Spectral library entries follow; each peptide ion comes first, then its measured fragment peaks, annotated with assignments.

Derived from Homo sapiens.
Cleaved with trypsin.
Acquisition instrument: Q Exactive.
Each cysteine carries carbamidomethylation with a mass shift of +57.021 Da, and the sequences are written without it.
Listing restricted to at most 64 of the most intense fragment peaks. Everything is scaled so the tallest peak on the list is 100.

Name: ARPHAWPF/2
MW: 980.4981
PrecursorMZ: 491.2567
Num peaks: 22
70.0657 100 imm(P)
72.0813 15
86.0968 16
101.3357 4
101.3392 3
101.3446 2
120.0810 5 imm(F)
130.0651 6
159.0916 14 imm(W)
175.1190 6
186.1237 5
199.1953 6
211.1188 5 b2-NH3
228.1458 5 b2
235.1190 4 internal PH
263.1387 42 y2
462.2552 7 b4
505.3002 8 a5
533.2934 15 b5
652.4131 5
691.3774 26 a6
719.3721 13 b6
Confidence: 0.98